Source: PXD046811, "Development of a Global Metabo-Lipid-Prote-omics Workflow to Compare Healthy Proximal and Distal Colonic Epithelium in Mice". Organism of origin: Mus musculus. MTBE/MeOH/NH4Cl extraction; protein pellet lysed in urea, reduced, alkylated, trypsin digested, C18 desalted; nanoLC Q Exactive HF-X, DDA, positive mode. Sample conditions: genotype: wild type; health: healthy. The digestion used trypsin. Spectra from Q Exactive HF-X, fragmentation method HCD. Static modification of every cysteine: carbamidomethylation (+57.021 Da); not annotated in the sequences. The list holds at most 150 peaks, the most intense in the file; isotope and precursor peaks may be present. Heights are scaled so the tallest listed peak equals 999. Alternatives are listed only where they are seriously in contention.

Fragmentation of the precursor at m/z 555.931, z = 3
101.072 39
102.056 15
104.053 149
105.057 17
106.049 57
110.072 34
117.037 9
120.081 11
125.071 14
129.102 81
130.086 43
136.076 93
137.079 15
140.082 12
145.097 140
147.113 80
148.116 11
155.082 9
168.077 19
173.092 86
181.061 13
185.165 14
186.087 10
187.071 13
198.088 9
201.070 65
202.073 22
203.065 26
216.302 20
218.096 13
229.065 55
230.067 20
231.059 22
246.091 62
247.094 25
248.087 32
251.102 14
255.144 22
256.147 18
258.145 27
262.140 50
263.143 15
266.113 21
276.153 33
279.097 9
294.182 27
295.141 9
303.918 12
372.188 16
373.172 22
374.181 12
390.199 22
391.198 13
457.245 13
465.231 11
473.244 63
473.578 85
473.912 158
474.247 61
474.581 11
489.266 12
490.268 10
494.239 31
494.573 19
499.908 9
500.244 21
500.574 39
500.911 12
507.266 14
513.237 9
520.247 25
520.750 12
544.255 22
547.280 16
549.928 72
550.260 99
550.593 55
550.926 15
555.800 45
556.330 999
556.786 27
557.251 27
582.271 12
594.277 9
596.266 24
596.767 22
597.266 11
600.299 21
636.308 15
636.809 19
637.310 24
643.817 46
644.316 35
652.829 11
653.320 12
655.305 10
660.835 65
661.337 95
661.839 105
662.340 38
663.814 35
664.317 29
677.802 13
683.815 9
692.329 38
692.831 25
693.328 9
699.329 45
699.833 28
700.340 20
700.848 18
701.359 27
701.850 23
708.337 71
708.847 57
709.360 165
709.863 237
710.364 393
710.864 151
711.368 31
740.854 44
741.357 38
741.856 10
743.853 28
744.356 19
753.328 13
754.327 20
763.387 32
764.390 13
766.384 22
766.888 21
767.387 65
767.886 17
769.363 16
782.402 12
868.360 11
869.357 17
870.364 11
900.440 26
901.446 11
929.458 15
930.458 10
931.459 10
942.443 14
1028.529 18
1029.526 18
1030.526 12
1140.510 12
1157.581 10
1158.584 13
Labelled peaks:
- 550.260: precursor-NH3+++
- 136.076: immonium Y
- 129.102: y1-H2O
- 147.113: y1
- 549.928: precursor-H2O+++
- 708.337: y5
- 550.593: precursor-NH3+++ M+1
- 740.854: y12++
- 130.086: y1-NH3
- 101.072: a1
- 692.329: y11++
- 741.357: y12++ M+1
- 663.814: y10++
- 110.072: immonium H
- 494.239: y12+++
- 664.317: y10++ M+1
- 294.182: y2
- 692.831: y11++ M+1
- 596.266: b11-H2O++
- 255.144: a3
- 596.767: b11-H2O++ M+1
- 266.113: b3-NH3
- 494.573: y12+++ M+1
- 168.077: b2-H2O
- 769.363: y13++
- 137.079: immonium Y M+1
- 550.926: precursor-NH3+++ M+2
- 457.245: y3
- 677.802: b12-H2O++
- 148.116: y1 M+1
- 120.081: immonium F
- 597.266: b11-H2O++ M+2
- 741.856: y12++ M+2
- 186.087: b2
- 655.305: y10-NH3++
- 693.328: y11++ M+2
- 683.815: y11-NH3++
Possible peptides:
1. QGPGPSRDYNHYFK | 99%
Calculated mass: 1664.7696 Da; Explained intensity: 19%; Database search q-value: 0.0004; From protein: Keratin, type I cytoskeletal 19 (Krt19, P19001); Residues: 122-135; Protein's organism: Mus musculus; Order not shown by the fragments: P5-Y9, N10-H11